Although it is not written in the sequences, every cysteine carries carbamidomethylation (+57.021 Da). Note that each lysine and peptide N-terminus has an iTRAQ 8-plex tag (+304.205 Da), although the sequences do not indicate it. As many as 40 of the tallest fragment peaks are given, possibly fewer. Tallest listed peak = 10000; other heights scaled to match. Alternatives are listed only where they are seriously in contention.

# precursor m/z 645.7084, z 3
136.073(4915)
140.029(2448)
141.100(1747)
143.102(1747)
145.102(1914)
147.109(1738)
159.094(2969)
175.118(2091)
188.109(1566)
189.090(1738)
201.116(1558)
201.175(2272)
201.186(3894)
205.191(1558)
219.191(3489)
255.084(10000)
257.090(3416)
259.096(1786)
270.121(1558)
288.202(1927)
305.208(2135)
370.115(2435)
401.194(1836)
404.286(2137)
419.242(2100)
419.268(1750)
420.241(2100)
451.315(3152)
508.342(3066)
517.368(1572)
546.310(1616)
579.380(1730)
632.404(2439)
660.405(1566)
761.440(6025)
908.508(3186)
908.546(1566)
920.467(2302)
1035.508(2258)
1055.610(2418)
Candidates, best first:
1) VLDEFFISTAGK - almost certain
Mods: only the fixed ones
Calculated mass: 1934.0974 Da
Error: +3.1 ppm
Matched intensity: 17%
Bond coverage: 6 of 11
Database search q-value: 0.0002
Observed mass: 1934.103 Da
Residues the ladder does not order: D3-E4, F6-T9, G11-K12
Marked peaks:
136.073(4915) (unassigned)
140.029(2448) (unassigned)
141.100(1747) (unassigned)
143.102(1747) (unassigned)
145.102(1914) (unassigned)
147.109(1738) (unassigned)
159.094(2969) (unassigned)
175.118(2091) (unassigned)
188.109(1566) (unassigned)
189.090(1738) (unassigned)
201.116(1558) (unassigned)
201.175(2272) (unassigned)
201.186(3894) (unassigned)
205.191(1558) (unassigned)
219.191(3489) (unassigned)
255.084(10000) (unassigned)
257.090(3416) (unassigned)
259.096(1786) (unassigned)
270.121(1558) (unassigned)
288.202(1927) (unassigned)
305.208(2135) (unassigned)
370.115(2435) (unassigned)
401.194(1836) (unassigned)
404.286(2137) (b1)
419.242(2100) (unassigned)
419.268(1750) (unassigned)
420.241(2100) (unassigned)
451.315(3152) (unassigned)
508.342(3066) (y2)
517.368(1572) (b2)
546.310(1616) (unassigned)
579.380(1730) (y3)
632.404(2439) (unassigned)
660.405(1566) (unassigned)
761.440(6025) (b4)
908.508(3186) (b5)
908.546(1566) (unassigned)
920.467(2302) (unassigned)
1035.508(2258) (unassigned)
1055.610(2418) (unassigned)

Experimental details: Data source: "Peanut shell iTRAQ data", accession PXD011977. The biological source of the sample is Arachis hypogaea. Recorded for this sample: run type: fraction series; material: shell; extract: high-pH reversed-phase peptide fraction; itraq channels: mixed treatment conditions. Peptides were produced with trypsin as the protease. Instrument | TripleTOF 5600.